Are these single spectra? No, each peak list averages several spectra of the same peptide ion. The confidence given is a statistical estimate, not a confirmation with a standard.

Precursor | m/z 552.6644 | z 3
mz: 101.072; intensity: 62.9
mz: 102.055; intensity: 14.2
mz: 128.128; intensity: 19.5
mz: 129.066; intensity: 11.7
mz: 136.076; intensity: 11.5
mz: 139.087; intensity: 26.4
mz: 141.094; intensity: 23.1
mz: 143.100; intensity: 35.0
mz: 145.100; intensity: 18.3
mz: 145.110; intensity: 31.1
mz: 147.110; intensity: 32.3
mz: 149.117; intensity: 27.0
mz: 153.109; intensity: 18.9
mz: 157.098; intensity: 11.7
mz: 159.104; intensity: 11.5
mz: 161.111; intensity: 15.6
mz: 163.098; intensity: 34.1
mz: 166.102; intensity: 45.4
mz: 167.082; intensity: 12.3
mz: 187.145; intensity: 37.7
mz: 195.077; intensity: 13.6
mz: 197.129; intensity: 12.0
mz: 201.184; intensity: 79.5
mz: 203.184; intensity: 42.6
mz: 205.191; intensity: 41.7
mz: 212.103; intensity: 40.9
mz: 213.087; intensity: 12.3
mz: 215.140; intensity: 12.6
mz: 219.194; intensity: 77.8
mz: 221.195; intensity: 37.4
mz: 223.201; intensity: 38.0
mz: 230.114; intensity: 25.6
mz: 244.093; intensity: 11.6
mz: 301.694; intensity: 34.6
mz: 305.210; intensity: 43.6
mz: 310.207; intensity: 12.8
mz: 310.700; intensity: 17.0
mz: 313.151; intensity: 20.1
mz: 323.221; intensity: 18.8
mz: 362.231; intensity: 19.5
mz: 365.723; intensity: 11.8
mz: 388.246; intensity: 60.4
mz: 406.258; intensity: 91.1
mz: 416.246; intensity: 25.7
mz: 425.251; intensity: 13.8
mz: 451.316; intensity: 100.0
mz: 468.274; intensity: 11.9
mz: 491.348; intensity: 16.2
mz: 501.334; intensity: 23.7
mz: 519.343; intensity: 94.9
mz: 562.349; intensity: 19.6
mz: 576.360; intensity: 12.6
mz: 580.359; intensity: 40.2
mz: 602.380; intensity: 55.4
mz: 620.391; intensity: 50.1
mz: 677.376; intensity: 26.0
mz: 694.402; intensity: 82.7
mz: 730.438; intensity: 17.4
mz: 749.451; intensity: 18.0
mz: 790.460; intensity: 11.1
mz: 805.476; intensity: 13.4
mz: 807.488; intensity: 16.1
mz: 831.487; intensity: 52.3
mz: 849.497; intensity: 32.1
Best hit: [+304.2054]-TLTQTLNEK[+304.2054]
Confidence: 0.99
Could also be: -
Formula: C58[13C]14H126N18[15N]2O23; Bond coverage: 7 of 8; Protein: Fumarate hydratase class II (fumC, P05042); Protein positions: 166-174; Protein's organism: Escherichia coli; Stretches of unproven order: Q4-T5
Fragment matches:
451.316,y1+
519.343,b2+
406.258,b1+
694.402,y3+
101.072,imm(Q)
602.380,b3-H2O+
831.487,b5-H2O+
620.391,b3+
305.210,cleaved tag
580.359,y2+
849.497,b5+
677.376,y3-NH3+
501.334,b2-H2O+
562.349,y2-H2O+
730.438,b4-H2O+
491.348,a2+
807.488,y4+
102.055,imm(E)
790.460,y4-NH3+

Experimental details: The sample originates from Escherichia coli. Fragment ions were generated by HCD.